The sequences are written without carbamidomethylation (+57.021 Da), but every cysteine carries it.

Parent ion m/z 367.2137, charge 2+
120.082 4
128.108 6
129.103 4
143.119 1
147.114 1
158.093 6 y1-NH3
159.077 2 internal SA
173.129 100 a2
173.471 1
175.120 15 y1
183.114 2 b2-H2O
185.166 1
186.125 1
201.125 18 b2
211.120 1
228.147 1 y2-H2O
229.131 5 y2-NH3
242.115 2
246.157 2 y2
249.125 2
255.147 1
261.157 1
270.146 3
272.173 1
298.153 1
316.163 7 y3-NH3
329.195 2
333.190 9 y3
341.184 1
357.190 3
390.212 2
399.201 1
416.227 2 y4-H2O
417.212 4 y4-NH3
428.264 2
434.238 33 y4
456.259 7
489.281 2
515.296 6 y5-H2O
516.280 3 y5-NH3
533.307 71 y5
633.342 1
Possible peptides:
  SIVTSAR (0.99)
Modified residues: none | Elemental formula: C30H56N10O11 | Precursor mass error: -0.2 ppm | Bonds covered: 5 of 6 | Organism: Kuenenia stuttgartiensis | Observed mass: 732.413 Da | Cleavage: one end was not made by the enzyme | Order not shown by the fragments: S1-I2

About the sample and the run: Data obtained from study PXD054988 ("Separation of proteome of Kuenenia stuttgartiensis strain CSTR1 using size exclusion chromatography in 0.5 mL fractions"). The sample is from Candidatus Kuenenia stuttgartensis. Digestion protease: trypsin. The instrument was Orbitrap Fusion, and the fragmentation method was HCD.